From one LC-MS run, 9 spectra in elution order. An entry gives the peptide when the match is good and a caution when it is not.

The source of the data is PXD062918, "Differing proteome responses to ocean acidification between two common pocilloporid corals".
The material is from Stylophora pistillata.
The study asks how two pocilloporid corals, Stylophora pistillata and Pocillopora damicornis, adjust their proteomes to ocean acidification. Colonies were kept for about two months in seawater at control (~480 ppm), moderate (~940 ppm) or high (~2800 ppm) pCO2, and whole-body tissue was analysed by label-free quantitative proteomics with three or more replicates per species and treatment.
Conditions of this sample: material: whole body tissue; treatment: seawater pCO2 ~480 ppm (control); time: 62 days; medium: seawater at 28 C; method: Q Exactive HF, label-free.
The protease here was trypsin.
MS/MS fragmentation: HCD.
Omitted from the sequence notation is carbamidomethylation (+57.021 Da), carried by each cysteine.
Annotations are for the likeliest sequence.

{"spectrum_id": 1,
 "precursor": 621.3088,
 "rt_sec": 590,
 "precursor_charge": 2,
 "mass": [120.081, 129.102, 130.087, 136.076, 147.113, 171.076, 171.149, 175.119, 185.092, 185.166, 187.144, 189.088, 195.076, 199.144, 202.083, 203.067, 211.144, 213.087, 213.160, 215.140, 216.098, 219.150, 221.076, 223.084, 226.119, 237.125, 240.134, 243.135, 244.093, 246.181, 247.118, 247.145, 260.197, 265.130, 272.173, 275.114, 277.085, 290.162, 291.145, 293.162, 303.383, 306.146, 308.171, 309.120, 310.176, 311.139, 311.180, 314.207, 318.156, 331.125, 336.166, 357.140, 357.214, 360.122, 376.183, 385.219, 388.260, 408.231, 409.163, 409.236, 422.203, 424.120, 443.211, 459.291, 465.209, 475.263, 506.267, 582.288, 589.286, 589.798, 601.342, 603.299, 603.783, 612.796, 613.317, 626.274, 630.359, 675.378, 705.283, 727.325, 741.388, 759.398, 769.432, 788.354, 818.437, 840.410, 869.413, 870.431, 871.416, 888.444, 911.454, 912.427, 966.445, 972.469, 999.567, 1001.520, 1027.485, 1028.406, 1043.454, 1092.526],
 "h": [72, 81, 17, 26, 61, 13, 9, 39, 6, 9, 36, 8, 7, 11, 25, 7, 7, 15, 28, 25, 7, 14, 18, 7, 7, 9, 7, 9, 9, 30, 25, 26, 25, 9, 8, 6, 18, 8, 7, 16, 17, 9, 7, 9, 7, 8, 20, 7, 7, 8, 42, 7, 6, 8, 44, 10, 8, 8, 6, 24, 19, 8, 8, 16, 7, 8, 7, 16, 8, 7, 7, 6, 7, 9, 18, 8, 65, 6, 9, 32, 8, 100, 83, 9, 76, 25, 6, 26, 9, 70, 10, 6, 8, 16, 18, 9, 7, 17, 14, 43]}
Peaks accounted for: nothing assigned
Likeliest peptide: no peptide assigned

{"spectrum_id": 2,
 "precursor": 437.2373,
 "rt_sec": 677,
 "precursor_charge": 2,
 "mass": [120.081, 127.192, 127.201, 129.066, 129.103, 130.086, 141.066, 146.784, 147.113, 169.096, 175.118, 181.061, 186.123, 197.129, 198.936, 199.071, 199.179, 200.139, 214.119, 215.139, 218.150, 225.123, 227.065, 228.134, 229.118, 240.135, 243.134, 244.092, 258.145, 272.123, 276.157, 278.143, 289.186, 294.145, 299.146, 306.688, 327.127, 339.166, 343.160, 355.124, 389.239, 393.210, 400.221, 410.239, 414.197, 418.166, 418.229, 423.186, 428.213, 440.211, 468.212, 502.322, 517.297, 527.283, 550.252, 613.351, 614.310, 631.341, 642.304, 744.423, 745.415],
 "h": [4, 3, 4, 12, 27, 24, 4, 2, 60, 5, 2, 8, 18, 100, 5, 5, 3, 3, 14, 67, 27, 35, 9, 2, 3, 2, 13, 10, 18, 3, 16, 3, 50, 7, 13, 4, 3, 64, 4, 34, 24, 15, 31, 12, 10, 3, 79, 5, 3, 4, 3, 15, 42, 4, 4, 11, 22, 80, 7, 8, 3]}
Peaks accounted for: 147.113 [y1 +K] | 218.150 [y2 +A] | 289.186 [y3 +A] | 418.229 [y4 +E] | 517.297 [y5 +V] | 631.341 [y6 +N] | 744.423 [y7 +L] | 243.134 [b2 +EL] | 129.103 [y1-H2O] | 130.086 [y1-NH3] | 200.139 [y2-H2O] | 400.221 [y4-H2O] | 614.310 [y6-NH3] | 225.123 [b2-H2O] | 339.166 [b3-H2O] | 215.139 [a2] | 186.123 [NV-CO internal] | 214.119 [NV internal] | 228.134 [LN internal] | 229.118 [VE internal] | 272.123 [EAA internal] | 343.160 [NVE internal] | 414.197 [NVEA internal]
Likeliest peptide: ELNVEAAK
Match confidence: 99%
Also possible: none
Mods: none; Chemical formula: C37H64N10O14; Precursor error: -0.3 ppm; Matched intensity: 64%; From protein: Spectrin alpha chain, non-erythrocytic 1 (Sptan1, A0A2B4S4N9); Position in protein: 1355-1362

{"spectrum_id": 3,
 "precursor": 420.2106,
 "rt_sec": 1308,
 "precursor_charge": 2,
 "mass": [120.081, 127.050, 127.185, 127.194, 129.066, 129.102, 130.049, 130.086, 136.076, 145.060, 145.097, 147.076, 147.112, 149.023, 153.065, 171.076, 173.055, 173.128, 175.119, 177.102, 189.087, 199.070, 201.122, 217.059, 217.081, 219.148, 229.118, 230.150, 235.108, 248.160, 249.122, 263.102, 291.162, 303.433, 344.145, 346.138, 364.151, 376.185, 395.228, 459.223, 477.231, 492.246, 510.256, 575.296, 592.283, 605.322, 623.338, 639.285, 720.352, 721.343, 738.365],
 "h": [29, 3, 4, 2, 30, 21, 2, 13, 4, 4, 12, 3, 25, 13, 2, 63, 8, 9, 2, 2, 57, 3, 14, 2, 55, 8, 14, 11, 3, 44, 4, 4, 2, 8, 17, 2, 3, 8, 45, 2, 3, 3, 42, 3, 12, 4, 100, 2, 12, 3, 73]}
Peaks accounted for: 147.112 [y1 +K] | 248.160 [y2 +T] | 395.228 [y3 +F] | 510.256 [y4 +D] | 623.338 [y5 +L] | 738.365 [y6 +D] | 217.081 [b2 +TD] | 129.102 [y1-H2O] | 130.086 [y1-NH3] | 230.150 [y2-H2O] | 492.246 [y4-H2O] | 605.322 [y5-H2O] | 720.352 [y6-H2O] | 721.343 [y6-NH3] | 199.070 [b2-H2O] | 189.087 [a2] | 201.122 [DL-CO internal] | 229.118 [DL internal] | 235.108 [DF-CO internal] | 249.122 [FT internal] | 263.102 [DF internal] | 344.145 [DLD internal] | 346.138 [DFT-H2O internal] | 364.151 [DFT internal] | 376.185 [LDF internal] | 477.231 [LDFT internal] | 120.081 [immonium F]
Likeliest peptide: TDLDFTK
Match confidence: 98%
Also possible: none
Mods: none; Chemical formula: C37H58N8O14; Precursor error: -0.7 ppm; Matched intensity: 75%; From protein: creatine kinase (CKM, A0A2B4RSI9); Position in protein: 105-111

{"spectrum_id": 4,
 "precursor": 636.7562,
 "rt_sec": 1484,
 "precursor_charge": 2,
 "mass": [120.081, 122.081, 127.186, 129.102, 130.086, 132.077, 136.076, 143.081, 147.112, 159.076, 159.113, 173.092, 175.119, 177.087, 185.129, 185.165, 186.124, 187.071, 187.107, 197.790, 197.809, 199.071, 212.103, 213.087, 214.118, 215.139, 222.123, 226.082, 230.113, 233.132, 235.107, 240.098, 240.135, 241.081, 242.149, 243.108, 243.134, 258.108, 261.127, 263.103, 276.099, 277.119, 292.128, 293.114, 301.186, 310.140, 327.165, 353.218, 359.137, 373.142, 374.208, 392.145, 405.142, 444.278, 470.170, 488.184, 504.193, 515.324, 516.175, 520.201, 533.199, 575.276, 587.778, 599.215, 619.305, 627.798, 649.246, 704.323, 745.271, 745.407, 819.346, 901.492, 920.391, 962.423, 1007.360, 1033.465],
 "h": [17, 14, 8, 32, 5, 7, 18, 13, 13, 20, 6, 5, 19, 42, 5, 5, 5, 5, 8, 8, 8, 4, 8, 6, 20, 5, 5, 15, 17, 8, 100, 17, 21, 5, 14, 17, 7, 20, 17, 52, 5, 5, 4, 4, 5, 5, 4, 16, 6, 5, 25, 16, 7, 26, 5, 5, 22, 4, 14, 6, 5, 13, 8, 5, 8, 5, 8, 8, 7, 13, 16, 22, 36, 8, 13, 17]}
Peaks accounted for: nothing assigned
Likeliest peptide: unassigned

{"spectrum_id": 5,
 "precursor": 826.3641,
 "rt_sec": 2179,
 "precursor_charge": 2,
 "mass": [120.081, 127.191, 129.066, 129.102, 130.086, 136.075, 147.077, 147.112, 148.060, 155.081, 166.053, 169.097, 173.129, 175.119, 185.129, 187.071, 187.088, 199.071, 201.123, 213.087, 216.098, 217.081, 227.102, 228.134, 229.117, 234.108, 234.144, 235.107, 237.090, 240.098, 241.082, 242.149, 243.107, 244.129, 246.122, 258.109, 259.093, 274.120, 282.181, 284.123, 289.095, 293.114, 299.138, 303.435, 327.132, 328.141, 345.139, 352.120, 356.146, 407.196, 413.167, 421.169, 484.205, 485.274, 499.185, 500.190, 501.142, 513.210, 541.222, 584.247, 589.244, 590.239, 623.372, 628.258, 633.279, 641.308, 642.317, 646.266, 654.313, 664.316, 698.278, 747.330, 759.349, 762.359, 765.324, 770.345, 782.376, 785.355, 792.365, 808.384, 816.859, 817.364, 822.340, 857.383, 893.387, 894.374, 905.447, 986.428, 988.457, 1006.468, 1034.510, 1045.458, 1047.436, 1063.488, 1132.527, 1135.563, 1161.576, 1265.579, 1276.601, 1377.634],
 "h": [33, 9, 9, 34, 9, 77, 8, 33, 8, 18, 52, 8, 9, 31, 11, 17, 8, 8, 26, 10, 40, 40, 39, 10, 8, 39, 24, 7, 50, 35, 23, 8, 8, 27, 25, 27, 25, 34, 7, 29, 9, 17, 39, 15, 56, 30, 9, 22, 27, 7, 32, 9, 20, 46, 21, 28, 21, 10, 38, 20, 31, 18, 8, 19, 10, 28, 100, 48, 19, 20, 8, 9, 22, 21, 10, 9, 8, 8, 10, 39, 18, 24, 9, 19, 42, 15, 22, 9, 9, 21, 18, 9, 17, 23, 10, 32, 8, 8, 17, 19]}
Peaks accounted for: nothing assigned
Likeliest peptide: no peptide assigned

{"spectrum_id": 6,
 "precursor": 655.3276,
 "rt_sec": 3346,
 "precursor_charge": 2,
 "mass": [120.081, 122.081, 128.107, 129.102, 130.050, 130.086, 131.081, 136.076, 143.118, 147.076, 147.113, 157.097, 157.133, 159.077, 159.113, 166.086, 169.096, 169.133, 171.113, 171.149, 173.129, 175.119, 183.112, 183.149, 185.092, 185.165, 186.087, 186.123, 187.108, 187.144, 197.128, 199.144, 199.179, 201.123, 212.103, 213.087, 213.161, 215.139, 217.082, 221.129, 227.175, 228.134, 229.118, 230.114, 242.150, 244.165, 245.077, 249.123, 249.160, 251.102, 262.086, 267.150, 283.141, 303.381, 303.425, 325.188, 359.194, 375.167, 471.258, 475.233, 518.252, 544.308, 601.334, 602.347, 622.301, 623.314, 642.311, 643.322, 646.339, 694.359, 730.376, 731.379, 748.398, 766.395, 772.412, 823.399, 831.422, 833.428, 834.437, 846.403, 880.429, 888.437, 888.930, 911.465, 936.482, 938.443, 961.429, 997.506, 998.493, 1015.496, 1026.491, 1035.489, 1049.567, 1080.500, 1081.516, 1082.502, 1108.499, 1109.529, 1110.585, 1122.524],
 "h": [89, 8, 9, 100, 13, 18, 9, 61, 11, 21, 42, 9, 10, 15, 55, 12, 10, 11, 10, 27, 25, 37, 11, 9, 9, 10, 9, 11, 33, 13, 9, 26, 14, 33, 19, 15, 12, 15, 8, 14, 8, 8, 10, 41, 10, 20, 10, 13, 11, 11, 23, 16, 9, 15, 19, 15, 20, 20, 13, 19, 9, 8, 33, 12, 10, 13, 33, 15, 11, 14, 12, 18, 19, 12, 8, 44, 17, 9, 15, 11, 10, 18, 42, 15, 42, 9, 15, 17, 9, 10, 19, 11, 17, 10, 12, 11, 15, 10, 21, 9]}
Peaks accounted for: nothing assigned
Likeliest peptide: not identified

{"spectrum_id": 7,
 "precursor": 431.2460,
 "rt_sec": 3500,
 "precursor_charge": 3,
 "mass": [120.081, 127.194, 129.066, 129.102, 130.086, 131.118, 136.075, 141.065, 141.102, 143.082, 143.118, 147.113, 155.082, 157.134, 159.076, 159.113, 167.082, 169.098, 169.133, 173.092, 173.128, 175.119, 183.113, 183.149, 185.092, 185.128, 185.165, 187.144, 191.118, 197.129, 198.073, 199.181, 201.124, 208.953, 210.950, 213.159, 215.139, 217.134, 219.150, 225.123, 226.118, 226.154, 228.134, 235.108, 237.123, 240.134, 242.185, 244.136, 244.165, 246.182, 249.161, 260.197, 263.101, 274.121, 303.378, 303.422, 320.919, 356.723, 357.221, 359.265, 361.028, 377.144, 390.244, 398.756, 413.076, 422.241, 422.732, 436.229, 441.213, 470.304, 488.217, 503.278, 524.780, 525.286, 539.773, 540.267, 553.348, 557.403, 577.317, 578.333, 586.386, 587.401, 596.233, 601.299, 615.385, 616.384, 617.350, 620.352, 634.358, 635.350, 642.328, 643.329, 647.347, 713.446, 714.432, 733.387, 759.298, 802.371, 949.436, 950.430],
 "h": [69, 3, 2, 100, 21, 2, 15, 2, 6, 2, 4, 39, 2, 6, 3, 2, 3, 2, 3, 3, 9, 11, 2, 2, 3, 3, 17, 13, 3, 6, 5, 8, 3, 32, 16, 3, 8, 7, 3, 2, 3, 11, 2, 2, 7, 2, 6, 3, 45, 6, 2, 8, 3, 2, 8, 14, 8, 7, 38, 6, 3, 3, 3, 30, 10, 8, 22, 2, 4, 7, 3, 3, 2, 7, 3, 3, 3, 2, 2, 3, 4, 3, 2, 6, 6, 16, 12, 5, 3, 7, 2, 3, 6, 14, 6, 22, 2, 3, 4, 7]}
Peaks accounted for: nothing assigned
Likeliest peptide: no peptide assigned

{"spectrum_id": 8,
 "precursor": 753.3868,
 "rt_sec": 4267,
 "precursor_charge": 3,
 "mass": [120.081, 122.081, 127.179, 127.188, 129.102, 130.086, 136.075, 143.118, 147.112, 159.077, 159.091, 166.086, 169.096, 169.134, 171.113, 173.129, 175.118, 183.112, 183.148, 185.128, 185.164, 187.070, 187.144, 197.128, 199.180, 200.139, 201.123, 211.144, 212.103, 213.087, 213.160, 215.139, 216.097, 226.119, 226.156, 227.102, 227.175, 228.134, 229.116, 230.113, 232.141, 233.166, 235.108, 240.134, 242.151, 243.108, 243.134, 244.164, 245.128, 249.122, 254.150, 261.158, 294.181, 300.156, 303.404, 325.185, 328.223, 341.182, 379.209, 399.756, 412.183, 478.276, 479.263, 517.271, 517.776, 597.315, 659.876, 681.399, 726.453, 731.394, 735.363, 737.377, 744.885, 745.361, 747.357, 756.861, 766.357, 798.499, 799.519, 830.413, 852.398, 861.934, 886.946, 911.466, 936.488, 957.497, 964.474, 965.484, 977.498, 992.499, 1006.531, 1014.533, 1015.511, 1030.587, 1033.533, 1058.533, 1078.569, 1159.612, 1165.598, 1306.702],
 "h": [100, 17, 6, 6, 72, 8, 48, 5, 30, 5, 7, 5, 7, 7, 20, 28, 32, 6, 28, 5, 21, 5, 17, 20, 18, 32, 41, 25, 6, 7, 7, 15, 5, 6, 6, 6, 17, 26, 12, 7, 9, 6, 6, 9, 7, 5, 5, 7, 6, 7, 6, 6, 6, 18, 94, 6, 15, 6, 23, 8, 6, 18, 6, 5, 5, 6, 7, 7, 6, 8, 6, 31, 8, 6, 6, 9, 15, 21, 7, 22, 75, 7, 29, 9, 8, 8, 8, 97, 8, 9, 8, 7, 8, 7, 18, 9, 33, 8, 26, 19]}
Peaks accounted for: nothing assigned
Likeliest peptide: unidentified
Several fragments fit a peptide of similar m/z: LGGNSLLDCVVFGR, charge 2, m/z 753.89; its peaks: 171.113 [b2] | 175.118 [y1] | 228.134 [b3] | 232.141 [y2] | 379.209 [y3] | 478.276 [y4] | 737.377 [y6] | 852.398 [y7] | 965.484 [y8] | 1078.569 [y9] | 1165.598 [y10]

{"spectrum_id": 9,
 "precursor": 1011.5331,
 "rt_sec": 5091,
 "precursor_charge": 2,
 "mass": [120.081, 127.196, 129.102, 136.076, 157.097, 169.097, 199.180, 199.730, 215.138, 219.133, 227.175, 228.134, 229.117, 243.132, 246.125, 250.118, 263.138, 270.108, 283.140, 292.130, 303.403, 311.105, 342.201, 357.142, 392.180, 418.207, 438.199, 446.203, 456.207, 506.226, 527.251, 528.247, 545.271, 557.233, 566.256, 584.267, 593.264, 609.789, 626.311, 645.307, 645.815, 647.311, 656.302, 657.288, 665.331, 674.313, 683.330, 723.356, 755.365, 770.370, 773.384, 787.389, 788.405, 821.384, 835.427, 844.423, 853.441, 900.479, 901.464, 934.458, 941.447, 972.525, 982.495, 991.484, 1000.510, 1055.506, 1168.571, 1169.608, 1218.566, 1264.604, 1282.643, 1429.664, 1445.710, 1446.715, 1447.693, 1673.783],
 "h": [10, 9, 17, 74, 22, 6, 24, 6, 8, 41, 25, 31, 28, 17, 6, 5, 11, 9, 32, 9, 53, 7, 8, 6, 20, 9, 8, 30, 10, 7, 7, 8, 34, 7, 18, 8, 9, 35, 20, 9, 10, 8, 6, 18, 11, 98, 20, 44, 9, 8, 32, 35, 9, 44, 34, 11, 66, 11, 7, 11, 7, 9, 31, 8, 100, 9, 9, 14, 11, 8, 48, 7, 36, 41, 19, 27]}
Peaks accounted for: nothing assigned
Likeliest peptide: no reliable match